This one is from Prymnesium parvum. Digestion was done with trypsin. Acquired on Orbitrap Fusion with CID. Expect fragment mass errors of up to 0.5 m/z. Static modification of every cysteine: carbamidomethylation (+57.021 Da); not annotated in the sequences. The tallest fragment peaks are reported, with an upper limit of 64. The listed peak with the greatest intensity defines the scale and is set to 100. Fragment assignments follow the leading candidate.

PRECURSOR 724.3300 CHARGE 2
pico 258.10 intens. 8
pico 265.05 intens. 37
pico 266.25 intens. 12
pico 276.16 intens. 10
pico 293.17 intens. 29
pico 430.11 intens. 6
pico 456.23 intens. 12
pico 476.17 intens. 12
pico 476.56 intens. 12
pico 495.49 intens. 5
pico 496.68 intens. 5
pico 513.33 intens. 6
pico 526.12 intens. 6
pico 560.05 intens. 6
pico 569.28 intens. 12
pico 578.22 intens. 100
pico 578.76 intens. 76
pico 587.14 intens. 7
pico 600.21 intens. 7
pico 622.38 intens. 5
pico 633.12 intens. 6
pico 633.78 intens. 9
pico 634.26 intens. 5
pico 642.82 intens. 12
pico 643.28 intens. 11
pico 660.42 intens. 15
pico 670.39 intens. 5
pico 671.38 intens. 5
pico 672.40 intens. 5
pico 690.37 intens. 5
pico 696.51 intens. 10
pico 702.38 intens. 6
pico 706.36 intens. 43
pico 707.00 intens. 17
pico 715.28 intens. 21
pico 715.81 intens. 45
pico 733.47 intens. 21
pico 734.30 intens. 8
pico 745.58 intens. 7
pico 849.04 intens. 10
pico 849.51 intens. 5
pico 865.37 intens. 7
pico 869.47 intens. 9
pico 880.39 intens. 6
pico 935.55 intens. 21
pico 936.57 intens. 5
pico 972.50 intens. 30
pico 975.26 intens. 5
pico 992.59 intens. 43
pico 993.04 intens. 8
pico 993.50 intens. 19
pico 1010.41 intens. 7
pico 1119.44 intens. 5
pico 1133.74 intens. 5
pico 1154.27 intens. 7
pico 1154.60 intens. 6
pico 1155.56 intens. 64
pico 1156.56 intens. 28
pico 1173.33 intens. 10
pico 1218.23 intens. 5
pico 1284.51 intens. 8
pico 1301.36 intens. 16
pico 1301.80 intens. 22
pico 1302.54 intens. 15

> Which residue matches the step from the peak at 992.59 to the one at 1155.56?
With a residue mass of 163.06, tyrosine (Y) matches the gap of 162.97.

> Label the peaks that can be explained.
y2 +EK at 276.16 | y6 at 733.47 | y8 +SD at 935.55 | y9 +G at 992.59 | y10 +Y at 1155.56 | y10(2+) at 578.22 | b2 +YE at 293.17 | b3 +Y at 456.23 | b4 +G at 513.33 | b5 +S at 600.21 | b6 +D at 715.28 | b8 +KE at 972.50 | y2-18 at 258.10 | y10-18(2+) at 569.28 | b10-18 at 1154.60 | a2 at 265.05 | y11 or b11-17 at 1284.51 | precursor-18(2+) at 715.81 | y6 M+1 at 734.30 | y8 M+1 at 936.57 | y10 M+1 at 1156.56

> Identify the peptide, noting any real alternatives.
YEYGSDKESLEK
ID confidence: 0.99
Lower-ranked matches: n/a